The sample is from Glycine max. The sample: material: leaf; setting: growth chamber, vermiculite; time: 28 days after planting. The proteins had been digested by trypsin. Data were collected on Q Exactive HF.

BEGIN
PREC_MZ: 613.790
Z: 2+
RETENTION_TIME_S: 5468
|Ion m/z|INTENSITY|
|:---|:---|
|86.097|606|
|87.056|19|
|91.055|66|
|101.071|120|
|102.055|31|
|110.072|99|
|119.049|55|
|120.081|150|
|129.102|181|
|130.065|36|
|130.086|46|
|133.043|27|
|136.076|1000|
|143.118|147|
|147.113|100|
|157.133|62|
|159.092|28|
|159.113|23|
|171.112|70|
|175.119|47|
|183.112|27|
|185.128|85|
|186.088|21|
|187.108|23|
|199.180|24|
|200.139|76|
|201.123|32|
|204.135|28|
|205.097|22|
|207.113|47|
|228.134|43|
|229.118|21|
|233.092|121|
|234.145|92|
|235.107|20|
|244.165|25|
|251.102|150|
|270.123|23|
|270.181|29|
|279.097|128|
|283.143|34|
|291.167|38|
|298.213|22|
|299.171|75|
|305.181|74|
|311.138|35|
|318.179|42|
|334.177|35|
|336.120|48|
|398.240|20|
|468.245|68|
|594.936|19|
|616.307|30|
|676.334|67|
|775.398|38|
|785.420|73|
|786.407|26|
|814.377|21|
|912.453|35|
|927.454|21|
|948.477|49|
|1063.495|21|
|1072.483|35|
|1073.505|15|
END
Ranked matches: {"YDYGIFYASK": "99%"}
Modifications: none; Chemical formula: C60H79N11O17; Bond coverage: 6 of 9; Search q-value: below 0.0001
Marked peaks:
147.113,y1
234.145,y2
305.181,y3
468.245,y4
785.420,y7
948.477,y8
279.097,b2
129.102,y1-H2O
130.086,y1-NH3
251.102,a2
143.118,internal GI-CO
171.112,internal GI
207.113,internal YA-CO
235.107,internal YA
283.143,internal FY-CO
311.138,internal FY
318.179,internal GIF
334.177,internal YGI
336.120,internal DYG
86.097,immonium L/I
120.081,immonium F
136.076,immonium Y